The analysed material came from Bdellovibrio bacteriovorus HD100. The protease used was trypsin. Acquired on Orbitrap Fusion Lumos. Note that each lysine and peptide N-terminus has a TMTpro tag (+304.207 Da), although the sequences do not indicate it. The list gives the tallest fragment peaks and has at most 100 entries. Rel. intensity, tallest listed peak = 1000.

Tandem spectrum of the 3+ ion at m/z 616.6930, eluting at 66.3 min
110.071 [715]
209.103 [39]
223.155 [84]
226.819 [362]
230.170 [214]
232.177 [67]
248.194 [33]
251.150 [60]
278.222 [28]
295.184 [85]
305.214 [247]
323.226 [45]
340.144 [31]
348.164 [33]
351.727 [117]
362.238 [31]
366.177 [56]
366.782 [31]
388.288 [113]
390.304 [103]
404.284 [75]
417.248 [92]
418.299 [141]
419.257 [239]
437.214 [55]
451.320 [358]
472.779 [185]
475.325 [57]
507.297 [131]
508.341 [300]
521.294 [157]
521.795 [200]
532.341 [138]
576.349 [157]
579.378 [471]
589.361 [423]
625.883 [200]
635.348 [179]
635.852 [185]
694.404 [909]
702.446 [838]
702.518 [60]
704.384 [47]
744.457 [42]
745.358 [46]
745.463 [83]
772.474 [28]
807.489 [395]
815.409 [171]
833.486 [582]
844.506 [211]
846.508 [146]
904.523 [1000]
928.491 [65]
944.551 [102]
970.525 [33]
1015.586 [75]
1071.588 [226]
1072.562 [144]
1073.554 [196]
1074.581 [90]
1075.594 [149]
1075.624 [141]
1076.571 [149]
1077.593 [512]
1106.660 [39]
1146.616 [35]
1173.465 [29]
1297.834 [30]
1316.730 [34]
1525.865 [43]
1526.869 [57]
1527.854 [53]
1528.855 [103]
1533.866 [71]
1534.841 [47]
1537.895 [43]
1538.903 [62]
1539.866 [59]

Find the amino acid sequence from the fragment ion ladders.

Neutral precursor mass: 1847.057 Da, from m/z 616.6930 at charge 3+.

From a start of water plus a proton (19.018), the y ions read from the C-terminal end:
y1 451.320: +432.302 = K(+304.21)
y2 508.341: +57.021 = G
y3 579.378: +71.037 = A
y4 694.404: +115.026 = D
y5 807.489: +113.085 = L/I
y6 944.551: +137.062 = H
y7 1015.586: +71.035 = A
y8 1146.616: +131.030 = M
y10 1316.730: +170.114 = a mass that would fit A + V, or G + L/I
From the last y ion to the whole peptide (MH+): 531.33 = a mass that would fit A + R, or L/I + N, or Q + V, after taking off the terminal +304.21

b series, read from the N-terminus, starting from a proton (1.007):
b1 419.257: +418.250 = N with the terminal +304.21
b2 532.341: +113.084 = L/I
b3 589.361: +57.020 = G
b4 702.446: +113.085 = L/I
b5 833.486: +131.040 = M
b6 904.523: +71.037 = A

NIGIMAHIDAGK matches; calculated mass 1847.058 Da. The masses do not tell L from I, so that choice is not read from the ladders.

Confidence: 99%
Fragment annotation:
110.071	immonium H
209.103	int(AH)
223.155	int(HI-CO)
251.150	int(HI)
305.214	tag ion
340.144	int(MAH)
366.177	int(HID)
419.257	b(1)
437.214	int(AHID)
451.320	y(1)
472.779	y(6)²⁺
508.341	y(2)
521.294	b(7)²⁺
521.795	b(7)²⁺+i
532.341	b(2)
579.378	y(3)
589.361	b(3)
635.348	b(9)²⁺
635.852	b(9)²⁺+i
694.404	y(4)
702.446	b(4)
807.489	y(5)
833.486	b(5)
904.523	b(6)
944.551	y(6)
1015.586	y(7)
1146.616	y(8)
1316.730	y(10)